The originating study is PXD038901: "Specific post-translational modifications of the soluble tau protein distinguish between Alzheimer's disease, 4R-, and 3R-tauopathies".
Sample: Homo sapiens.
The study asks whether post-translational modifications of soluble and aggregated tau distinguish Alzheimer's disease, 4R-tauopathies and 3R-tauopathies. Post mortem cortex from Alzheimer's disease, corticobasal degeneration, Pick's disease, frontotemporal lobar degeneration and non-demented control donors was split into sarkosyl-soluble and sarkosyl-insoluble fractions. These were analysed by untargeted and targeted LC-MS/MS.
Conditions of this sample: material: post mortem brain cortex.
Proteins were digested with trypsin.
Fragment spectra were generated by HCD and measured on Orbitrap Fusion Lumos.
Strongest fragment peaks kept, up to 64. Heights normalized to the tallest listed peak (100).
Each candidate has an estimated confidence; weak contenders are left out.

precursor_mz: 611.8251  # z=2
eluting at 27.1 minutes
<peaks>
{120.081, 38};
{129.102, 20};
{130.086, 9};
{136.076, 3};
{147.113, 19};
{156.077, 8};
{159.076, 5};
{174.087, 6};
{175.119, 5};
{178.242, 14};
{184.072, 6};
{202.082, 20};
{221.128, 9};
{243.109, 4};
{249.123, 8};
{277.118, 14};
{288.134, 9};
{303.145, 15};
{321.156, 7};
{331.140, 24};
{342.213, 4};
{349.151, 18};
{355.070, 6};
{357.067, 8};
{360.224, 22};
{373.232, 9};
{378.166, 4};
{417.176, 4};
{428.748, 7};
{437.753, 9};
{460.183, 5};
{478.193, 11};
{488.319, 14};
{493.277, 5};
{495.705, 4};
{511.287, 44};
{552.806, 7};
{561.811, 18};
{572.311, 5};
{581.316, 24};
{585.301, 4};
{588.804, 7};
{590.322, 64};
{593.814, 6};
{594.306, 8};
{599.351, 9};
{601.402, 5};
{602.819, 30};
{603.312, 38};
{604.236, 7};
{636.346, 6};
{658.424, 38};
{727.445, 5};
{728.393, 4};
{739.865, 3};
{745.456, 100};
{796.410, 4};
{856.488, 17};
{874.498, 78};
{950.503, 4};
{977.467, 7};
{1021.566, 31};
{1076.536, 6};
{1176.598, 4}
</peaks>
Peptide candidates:
- (carb)-GTFESGLKGGVK (prob. 0.75)
- none of these (prob. 0.25)
Neutral mass: 1221.636 Da
Peak labels:
- 120.081: F immonium
- 129.102: y1-H2O+
- 130.086: y1-NH3+
- 147.113: y1+
- 174.087: a2+
- 184.072: b2-H2O+
- 202.082: b2+
- 221.128: int(TF-CO)
- 249.123: int(TF)
- 277.118: int(FE)
- 321.156: a3+
- 331.140: b3-H2O+
- 342.213: y4-H2O+
- 349.151: b3+
- 360.224: y4+
- 373.232: y8++
- 378.166: int(TFE)
- 428.748: y9-H2O++
- 437.753: y9++
- 460.183: b4-H2O+
- 478.193: b4+
- 488.319: y5+
- 511.287: y10++
- 552.806: y11-H2O++
- 561.811: y11++
- 601.402: y6+
- 602.819: precursor-H2O++
- 603.312: precursor-NH3++
- 604.236: b6-H2O+
- 658.424: y7+
- 727.445: y8-H2O+
- 745.456: y8+
- 856.488: y9-H2O+
- 874.498: y9+
- 977.467: b10+
- 1021.566: y10+
- 1076.536: b11+